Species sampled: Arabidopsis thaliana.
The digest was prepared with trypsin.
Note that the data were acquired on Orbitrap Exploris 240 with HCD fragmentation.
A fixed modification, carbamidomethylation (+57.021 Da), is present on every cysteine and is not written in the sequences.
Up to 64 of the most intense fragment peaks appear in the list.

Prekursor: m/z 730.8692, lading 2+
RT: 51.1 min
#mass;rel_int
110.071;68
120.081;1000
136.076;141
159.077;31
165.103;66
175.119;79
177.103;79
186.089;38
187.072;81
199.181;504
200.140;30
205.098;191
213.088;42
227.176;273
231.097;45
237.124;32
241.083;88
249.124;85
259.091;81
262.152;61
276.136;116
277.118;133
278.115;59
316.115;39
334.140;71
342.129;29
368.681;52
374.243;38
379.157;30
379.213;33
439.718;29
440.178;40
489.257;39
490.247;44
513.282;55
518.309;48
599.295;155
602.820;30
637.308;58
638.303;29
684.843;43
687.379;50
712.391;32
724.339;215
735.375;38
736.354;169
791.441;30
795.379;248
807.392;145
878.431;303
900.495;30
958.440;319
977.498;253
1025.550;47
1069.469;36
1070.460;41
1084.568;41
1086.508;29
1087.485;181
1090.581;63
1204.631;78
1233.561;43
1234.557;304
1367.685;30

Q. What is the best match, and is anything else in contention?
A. LIFQ(deam)YASFNNSR
Assignment confidence: strong

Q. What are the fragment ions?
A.
| m/z | ion |
|---|---|
| 175.12 | y1 |
| 262.15 | y2 |
| 637.31 | y5 |
| 724.34 | y6 |
| 795.38 | y7 |
| 958.44 | y8 |
| 1087.49 | y9 |
| 1234.56 | y10 |
| 227.18 | b2 |
| 374.24 | b3 |
| 1069.47 | y9-H2O |
| 1070.46 | y9-NH3 |
| 807.39 | b7-NH3 |
| 199.18 | a2 |
| 159.08 | internal-AS |
| 249.12 | internal-FQ(deam)-CO |
| 277.12 | internal-FQ(deam) |
| 120.08 | F immonium |
| 136.08 | Y immonium |

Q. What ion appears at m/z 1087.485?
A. The ion y9 gives the peak at m/z 1087.485; it corresponds to the last 9 residues (QYASFNNSR), charge 1+.

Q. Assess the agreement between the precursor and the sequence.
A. Calculated m/z 730.8621 implies an error of +9.8 ppm.

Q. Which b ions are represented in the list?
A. b2 and b3.

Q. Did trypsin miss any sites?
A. Missed sites: 0.